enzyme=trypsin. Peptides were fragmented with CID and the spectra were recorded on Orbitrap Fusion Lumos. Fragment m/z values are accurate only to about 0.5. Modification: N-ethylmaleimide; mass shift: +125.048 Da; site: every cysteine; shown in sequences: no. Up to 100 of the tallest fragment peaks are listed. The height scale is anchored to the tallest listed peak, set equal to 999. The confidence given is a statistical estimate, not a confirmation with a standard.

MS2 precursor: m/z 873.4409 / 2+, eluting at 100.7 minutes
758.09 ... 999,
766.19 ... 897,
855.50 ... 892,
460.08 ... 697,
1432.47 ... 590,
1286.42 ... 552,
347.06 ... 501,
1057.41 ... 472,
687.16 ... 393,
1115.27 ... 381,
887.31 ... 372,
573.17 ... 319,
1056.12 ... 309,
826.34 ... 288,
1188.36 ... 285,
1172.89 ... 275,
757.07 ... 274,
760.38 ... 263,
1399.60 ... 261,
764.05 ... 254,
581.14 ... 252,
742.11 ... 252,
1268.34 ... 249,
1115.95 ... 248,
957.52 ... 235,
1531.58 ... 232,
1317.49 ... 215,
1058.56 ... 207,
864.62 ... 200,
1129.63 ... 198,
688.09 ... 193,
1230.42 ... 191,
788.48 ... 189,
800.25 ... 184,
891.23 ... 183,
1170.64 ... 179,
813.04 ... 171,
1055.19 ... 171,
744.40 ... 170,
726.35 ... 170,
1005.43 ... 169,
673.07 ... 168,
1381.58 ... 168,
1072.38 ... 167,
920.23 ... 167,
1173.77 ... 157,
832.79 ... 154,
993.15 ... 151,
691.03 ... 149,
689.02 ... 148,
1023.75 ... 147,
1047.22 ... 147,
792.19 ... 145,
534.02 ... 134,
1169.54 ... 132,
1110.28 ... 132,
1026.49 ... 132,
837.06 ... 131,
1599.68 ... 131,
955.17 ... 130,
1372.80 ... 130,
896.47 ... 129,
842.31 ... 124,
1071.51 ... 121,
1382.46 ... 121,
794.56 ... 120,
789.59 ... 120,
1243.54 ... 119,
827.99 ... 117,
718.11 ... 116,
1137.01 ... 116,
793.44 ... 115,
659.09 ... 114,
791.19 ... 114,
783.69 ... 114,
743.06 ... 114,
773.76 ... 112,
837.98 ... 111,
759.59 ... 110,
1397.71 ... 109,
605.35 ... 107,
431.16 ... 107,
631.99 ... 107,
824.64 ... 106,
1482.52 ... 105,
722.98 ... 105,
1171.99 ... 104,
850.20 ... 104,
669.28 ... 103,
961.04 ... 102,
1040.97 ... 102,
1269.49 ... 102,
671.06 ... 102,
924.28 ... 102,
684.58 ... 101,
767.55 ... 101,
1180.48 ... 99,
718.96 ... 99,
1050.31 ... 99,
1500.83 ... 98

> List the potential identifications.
{"TIVDSDCSLNILTAR": 0.99}

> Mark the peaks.
y3	347.06
y4	460.08
y5	573.17
y6	687.16
y6 iso1	688.09
y13 2+	766.19
y7	800.25
y8	887.31
y9	1115.27
y10	1230.42
b11-H2O	1268.34
b11-H2O iso1	1269.49
b11	1286.42
y11	1317.49
b12-H2O	1381.58
b12	1399.60
y12	1432.47
b13-H2O	1482.52
y13	1531.58

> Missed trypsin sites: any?
Zero.

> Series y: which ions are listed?
y3, y4, y5, y6, y7, y8, y9, y10, y11, y12 and y13.